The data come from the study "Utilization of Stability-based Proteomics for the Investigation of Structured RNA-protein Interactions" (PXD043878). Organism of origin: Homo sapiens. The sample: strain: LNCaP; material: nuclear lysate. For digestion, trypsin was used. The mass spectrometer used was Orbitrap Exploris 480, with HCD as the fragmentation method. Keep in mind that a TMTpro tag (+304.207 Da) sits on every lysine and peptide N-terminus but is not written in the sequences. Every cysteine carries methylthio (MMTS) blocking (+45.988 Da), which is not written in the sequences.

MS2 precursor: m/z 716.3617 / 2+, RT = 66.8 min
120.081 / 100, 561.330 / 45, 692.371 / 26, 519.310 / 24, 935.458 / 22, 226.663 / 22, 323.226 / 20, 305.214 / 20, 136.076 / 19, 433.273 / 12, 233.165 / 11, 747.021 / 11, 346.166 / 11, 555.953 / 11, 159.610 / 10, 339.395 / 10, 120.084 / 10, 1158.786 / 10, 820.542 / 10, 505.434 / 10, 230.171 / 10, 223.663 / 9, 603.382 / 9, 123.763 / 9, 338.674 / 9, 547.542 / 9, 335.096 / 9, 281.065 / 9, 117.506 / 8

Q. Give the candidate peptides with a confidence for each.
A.
  QQMQDFFLA (95%)

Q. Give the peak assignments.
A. 120.081 (Imm-F), 305.214 (tag ion), 433.273 (b1), 561.330 (b2), 692.371 (b3), 935.458 (b5)

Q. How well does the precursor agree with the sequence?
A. Compared with the calculated m/z (716.3667), the error amounts to -7.0 ppm.

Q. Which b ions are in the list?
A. b1, b2, b3 and b5.